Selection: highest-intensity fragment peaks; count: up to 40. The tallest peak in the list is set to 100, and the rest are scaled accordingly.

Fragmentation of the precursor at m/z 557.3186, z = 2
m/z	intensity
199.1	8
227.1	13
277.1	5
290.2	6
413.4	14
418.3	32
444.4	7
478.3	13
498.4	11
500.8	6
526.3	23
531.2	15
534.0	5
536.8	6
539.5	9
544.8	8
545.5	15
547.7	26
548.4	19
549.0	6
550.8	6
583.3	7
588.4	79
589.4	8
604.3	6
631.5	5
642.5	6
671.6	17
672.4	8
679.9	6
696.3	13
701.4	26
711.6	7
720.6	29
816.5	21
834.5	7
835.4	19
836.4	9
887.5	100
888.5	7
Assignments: 887.5 = y8 | 588.4 = y5 | 418.3 = y3 | 701.4 = y6 | 526.3 = b5 | 816.5 = y7 | 548.4 = prec-H2O^2+ | 531.2 = y4 | 413.4 = b4 | 696.3 = b7 | 227.1 = b2 | 199.1 = a2 | 589.4 = y5 13C | 444.4 = y8^2+ | 583.3 = b6 | 888.5 = y8 13C | 290.2 = y2 | 500.8 = y9^2+
Candidates, best first:
#1 ILADIGLQDR | 0.99
Modifications: none
Elemental formula: C48H84N14O16
Precursor mass error: +3.3 ppm
Intensity explained: 64%
Neutral mass: 1112.623 Da

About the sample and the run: Species listed for the study: Bathymodiolus thermophilus and Bathymodiolus azoricus. The sample: material: gill tissue. Proteins were digested with trypsin. Fragment masses are of low resolution, good to about 0.5 m/z.